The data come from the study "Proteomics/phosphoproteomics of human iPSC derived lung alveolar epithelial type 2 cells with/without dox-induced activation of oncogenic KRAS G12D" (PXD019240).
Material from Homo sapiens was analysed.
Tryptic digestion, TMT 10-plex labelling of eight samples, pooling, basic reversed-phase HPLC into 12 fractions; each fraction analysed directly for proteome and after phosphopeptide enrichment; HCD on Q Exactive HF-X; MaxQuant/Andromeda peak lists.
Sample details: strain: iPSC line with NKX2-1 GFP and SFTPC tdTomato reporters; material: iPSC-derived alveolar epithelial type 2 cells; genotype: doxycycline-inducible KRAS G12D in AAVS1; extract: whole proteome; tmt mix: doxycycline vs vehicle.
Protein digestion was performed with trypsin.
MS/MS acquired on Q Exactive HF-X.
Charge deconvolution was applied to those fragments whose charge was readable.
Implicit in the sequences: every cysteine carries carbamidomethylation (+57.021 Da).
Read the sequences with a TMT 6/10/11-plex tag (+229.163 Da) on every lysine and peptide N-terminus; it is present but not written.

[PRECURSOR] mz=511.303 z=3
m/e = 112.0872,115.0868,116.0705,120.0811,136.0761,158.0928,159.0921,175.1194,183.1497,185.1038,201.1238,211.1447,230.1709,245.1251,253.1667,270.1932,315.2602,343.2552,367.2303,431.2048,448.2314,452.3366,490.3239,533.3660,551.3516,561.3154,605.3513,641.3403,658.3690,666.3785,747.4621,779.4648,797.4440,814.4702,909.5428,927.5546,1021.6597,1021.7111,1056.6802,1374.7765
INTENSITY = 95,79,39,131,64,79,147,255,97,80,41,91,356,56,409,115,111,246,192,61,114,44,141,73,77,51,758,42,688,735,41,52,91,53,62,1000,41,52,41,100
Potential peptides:
#1 LFDIRPIWSR - confident
Modified residues: only the fixed ones
Calculated mass: 1530.8874 Da
Explained intensity: 69%
Bond coverage: 8 of 9
Protein match: General transcription factor 3C polypeptide 5 (GTF3C5, Q9Y5Q8)
Protein's organism: Homo sapiens
Stretches of unproven order: W8-S9
What each peak is: 927.5546: y7+, 605.3513: b3+, 658.3690: y5+, 230.1709: intact tag, 175.1194: y1+, 343.2552: b1+, 159.0921: Imm-W, 490.3239: b2+, 120.0811: Imm-F, 270.1932: int(IR), 448.2314: y3+, 315.2602: a1+, 183.1497: int(PI-CO), 112.0872: Imm-R-NH3, 797.4440: y6-NH3+, 211.1447: int(PI), 158.0928: y1-NH3+, 909.5428: y7-H2O+, 431.2048: y3-NH3+, 245.1251: y2-NH3+, 814.4702: y6+, 561.3154: y4+, 641.3403: y5-NH3+